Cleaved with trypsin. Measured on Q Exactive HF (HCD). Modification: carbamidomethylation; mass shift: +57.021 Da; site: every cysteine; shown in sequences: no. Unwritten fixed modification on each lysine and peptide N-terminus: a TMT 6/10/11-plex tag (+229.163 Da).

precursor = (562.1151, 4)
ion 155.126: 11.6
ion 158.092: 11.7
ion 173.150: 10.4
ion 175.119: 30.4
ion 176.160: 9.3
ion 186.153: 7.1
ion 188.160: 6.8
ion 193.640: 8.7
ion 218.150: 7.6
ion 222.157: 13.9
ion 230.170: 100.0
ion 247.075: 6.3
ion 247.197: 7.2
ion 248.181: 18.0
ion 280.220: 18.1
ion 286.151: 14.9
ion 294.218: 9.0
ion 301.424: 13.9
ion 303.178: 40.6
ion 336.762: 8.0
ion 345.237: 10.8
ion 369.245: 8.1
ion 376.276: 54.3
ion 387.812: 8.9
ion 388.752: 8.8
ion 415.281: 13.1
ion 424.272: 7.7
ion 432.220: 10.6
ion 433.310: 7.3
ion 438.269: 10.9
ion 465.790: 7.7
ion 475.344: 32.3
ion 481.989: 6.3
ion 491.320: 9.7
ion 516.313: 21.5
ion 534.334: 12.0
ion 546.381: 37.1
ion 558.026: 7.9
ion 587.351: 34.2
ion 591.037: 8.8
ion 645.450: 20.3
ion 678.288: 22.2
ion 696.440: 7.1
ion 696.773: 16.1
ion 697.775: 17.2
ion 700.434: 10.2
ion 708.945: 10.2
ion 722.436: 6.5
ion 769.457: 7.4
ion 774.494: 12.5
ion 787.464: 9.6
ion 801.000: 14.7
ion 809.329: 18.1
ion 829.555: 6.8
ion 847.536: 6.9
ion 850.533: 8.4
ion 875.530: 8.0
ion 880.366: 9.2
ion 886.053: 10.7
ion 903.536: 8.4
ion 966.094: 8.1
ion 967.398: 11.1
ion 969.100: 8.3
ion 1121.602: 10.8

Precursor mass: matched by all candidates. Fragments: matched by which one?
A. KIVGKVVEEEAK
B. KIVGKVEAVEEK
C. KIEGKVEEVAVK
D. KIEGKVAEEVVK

Choice C (KIEGKVEEVAVK). Match counts for b and y ions: 2 for A, 2 for B, 16 for C and 9 for D.

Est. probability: 99%
Matched peaks: 230.170 tag ion, 376.276 y(1), 546.381 y(3), 475.344 y(2), 645.450 y(4), 801.000 b(8)^2, 415.281 b(3)^2, 774.494 y(5), 534.334 b(8)^3, 886.053 b(10)^2, 700.434 y(9)-17^2, 708.945 y(9)^2, 491.320 b(7)^3, 294.218 b(1)^2, 591.037 b(10)^3, 903.536 y(6), 850.533 b(9)^2, 829.555 b(3)